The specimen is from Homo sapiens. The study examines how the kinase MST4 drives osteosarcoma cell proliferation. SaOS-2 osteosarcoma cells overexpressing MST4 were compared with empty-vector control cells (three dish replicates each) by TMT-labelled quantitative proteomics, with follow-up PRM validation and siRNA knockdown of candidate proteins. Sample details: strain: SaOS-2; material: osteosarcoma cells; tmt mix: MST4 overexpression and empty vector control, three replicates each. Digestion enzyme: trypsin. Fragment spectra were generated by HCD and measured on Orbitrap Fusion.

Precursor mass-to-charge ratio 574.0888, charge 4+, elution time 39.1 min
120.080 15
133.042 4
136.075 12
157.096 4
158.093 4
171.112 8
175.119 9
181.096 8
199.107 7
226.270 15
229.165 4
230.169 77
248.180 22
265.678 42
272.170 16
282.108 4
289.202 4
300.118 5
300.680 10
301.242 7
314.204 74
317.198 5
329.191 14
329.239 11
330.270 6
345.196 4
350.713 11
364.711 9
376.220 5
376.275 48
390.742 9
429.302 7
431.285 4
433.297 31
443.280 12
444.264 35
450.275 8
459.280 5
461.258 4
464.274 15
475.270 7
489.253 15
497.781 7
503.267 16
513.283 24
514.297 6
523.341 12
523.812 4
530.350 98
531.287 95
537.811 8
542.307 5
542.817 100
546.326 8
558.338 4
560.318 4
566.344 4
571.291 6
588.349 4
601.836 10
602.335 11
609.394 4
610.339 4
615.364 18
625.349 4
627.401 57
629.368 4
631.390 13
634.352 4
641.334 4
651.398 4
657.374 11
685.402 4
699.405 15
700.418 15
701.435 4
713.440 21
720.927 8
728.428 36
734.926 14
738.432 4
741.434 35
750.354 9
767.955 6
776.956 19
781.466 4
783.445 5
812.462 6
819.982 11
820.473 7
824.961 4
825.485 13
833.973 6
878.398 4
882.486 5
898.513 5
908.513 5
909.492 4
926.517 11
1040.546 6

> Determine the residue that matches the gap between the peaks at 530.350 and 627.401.
Subtraction gives 97.051, which matches the residue mass of proline (P) (97.053).

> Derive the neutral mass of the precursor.
2292.326 Da, where the mass equals 4 times (m/z − 1.00728).

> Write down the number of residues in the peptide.
Length: 16 residues.

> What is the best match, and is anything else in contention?
(+229.16)-VDSPLPSDK(+229.16)APTPPGK(+229.16) (confidence 0.99)

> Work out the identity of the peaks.
y3	530.350
whole tag	230.169
y4(2+)	314.204
y4	627.401
y1	376.275
y3(2+)	265.678
y10(2+)	728.428
b5	741.434
b2	444.264
y2	433.297
b3-H2O	513.283
a5	713.440
y11(2+)	776.956
b9(2+)	699.405
b10(2+)	734.926
b1	329.239
int PSDK(+229.16)	657.374
int PT-H2O	181.096
int PT-CO	171.112
b6-H2O	820.473
int PT	199.107
int K(+229.16)A	429.302
a1	301.242
b12(2+)	833.973
b8	1040.546
y11-H2O(2+)	767.955
int DSP	300.118
b11(2+)	783.445
b12-H2O(2+)	824.961
y13(3+)	588.349
int DSP-H2O	282.108
y4-H2O	609.394
b4-H2O	610.339

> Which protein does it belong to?
Transmembrane protein 115 (TMEM115, Q12893), residues 318 to 333.

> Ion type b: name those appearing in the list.
b1, b2, b5, b8, b9, b10, b11 and b12.

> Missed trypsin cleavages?
1 left uncut: after K9.

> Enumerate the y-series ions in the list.
y1, y2, y3, y4, y10, y11 and y13.